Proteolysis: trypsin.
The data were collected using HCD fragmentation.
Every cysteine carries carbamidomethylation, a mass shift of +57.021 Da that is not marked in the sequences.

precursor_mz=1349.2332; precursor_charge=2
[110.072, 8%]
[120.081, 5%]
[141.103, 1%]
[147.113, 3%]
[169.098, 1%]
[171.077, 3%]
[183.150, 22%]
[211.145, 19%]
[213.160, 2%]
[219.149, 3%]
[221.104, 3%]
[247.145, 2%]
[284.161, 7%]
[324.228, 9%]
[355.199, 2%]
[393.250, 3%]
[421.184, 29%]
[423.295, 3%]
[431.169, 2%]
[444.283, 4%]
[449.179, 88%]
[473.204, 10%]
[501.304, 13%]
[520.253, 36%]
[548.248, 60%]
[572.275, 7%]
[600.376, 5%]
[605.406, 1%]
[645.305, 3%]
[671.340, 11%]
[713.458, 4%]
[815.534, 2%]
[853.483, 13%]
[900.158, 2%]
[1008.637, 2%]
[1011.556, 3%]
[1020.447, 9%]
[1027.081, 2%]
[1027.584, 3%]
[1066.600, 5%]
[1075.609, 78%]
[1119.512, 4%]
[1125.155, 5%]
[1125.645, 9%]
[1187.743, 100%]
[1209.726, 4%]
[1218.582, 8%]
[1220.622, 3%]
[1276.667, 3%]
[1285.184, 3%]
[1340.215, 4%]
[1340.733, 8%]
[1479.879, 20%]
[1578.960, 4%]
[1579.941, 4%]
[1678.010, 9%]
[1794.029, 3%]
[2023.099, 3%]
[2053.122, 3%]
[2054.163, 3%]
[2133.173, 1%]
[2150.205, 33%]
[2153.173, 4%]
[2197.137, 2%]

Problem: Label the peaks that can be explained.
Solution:
- y(1), 147.113
- y(4), 444.283
- y(5), 501.304
- y(6), 600.376
- y(7), 713.458
- y(10), 1008.637
- y(14), 1479.879
- y(15), 1578.960
- y(16), 1678.010
- y(19)^2, 1027.081
- y(20), 2150.205
- y(20)^2, 1075.609
- b(4), 449.179
- b(5), 548.248
- b(6), 645.305
- b(9), 1020.447
- b(10), 1119.512
- b(11), 1218.582
- b(20), 2197.137
- y(20)-NH3, 2133.173
- y(20)-H2O^2, 1066.600
- b(4)-H2O, 431.169
- a(4), 421.184
- a(5), 520.253
- prec-H2O^2, 1340.215
- int. VL, 213.160
- int. VPS, 284.161
- int. GPSL, 355.199
- int. PPYD, 473.204
- int. PPYDV, 572.275
- int. PPYDVV, 671.340
- immonium H, 110.072
- y(19)^2 iso1, 1027.584

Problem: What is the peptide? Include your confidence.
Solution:
* (pyro)-QAEHVPPYDVVPSMRPVVLVGPSLK 99%

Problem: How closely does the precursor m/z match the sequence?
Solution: The theoretical m/z is 1349.2253, which gives an error of +5.9 ppm.

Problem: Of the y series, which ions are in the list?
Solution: y1, y4, y5, y6, y7, y10, y14, y15, y16, y19 and y20.